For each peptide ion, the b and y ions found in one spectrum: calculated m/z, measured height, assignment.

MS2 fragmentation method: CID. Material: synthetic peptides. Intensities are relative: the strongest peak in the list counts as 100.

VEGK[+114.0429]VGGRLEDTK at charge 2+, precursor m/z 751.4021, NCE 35
229.118=1 b2
248.160=30 y2
342.687=1 b6²⁺
363.187=5 y3
371.198=1 b7²⁺
492.230=3 y4
528.278=8 b4
570.312=4 b10²⁺
605.314=6 y5
608.836=6 y10²⁺
627.346=17 b5
637.347=67 y11²⁺
678.349=7 b12²⁺
684.367=3 b6
701.868=9 y12²⁺
741.389=2 b7
818.437=5 y7
875.458=31 y8
897.490=5 b8
974.527=22 y9
1010.574=7 b9
1139.617=15 b10
1254.644=100 b11
1273.686=3 y11
1355.691=5 b12

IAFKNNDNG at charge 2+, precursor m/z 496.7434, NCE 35
185.128=34 b2
190.082=5 y2
305.109=2 y3
332.197=14 b3
402.206=14 b7²⁺
404.683=20 y7²⁺
419.152=9 y4
440.201=7 y8²⁺
459.227=73 b8²⁺
460.292=57 b4
533.195=7 y5
574.335=2 b5
661.290=18 y6
688.378=7 b6
803.405=23 b7
808.358=100 y7
879.396=14 y8

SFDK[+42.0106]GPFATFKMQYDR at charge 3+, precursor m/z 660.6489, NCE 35
235.108=5 b2
350.135=4 b3
420.705=1 y6²⁺
453.209=1 y3
494.239=2 y7²⁺
520.240=9 b4
544.763=5 y8²⁺
570.772=2 b10²⁺
577.262=4 b5
580.282=4 y9²⁺
581.268=2 y4
634.819=3 b11²⁺
653.816=4 y10²⁺
702.342=21 y11²⁺
712.308=2 y5
730.853=56 y12²⁺
815.906=25 y13²⁺
821.383=1 b7
840.403=2 y6
873.419=100 y14²⁺
892.420=1 b8
903.414=2 b15²⁺

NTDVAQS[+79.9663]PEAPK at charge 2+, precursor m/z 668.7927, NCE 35
216.098=18 b2
244.166=39 y2
315.203=13 y3
331.125=27 b3
354.652=6 y6²⁺
430.193=36 b4
444.245=11 y4
454.200=7 y8²⁺
501.230=29 b5
503.734=4 y9²⁺
541.298=33 y5
561.247=15 y10²⁺
611.771=66 y11²⁺
629.289=55 b6
708.296=56 y6
796.287=3 b7
836.355=17 y7
893.340=3 b8
907.392=100 y8
1006.461=21 y9
1022.383=14 b9
1093.420=31 b10
1121.487=23 y10
1190.473=7 b11

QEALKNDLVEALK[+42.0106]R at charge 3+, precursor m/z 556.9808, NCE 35
175.119=3 y1
229.658=8 y3²⁺
258.108=3 b2
265.176=3 y4²⁺
285.666=2 b5²⁺
329.146=9 b3
342.687=1 b6²⁺
345.224=28 y2
379.232=12 y6²⁺
400.201=3 b7²⁺
435.774=1 y7²⁺
442.230=11 b4
456.743=8 b8²⁺
458.309=40 y3
493.287=3 y8²⁺
506.277=14 b9²⁺
529.346=100 y4
550.309=1 y9²⁺
570.325=9 b5
570.798=8 b10²⁺
606.317=15 b11²⁺
614.356=9 y10²⁺
658.388=85 y5
662.859=13 b12²⁺
670.898=13 y11²⁺
684.367=12 b6
706.417=18 y12²⁺
747.912=4 b13²⁺
757.457=17 y6
770.938=6 y13²⁺
799.394=1 b7
870.541=2 y7
912.479=7 b8
985.568=3 y8
1011.547=7 b9

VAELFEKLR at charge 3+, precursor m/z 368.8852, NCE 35
171.113=7 b2
403.250=6 y6²⁺
467.771=51 y7²⁺
503.290=100 y8²⁺

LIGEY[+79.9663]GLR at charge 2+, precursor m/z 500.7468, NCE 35
227.175=17 b2
284.197=2 b3
345.224=2 y3
387.663=9 y6²⁺
413.239=3 b4
444.205=9 y7²⁺
588.254=8 y4
656.269=1 b5
717.297=3 y5
774.318=100 y6
887.402=1 y7

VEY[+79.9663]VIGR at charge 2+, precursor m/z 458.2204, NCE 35
175.119=2 y1
229.118=25 b2
232.140=19 y2
345.224=12 y3
408.686=12 y6²⁺
444.293=12 y4
472.148=11 b3
571.216=11 b4
684.300=7 b5
687.323=100 y5
741.322=2 b6
816.365=13 y6

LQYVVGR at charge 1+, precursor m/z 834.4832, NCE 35
242.150=17 b2
331.209=9 y3
405.213=100 b3
430.277=9 y4
504.282=53 b4
593.341=20 y5
603.350=22 b5
660.372=7 b6
721.399=13 y6

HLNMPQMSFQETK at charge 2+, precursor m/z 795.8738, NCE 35
248.160=4 y2
251.150=21 b2
365.193=10 b3
377.203=3 y3
426.696=9 b7²⁺
496.234=23 b4
505.262=4 y4
548.261=4 y9²⁺
593.286=3 b5
607.776=1 b10²⁺
613.781=3 y10²⁺
652.330=7 y5
672.297=2 b11²⁺
721.345=8 b6
722.821=3 b12²⁺
727.344=3 y12²⁺
739.362=21 y6
852.385=11 b7
870.403=8 y7
939.418=6 b8
998.461=4 y8
1086.486=6 b9
1095.514=100 y9
1214.545=7 b10
1226.554=32 y10
1340.597=86 y11
1343.587=20 b11
1444.635=6 b12
1453.681=8 y12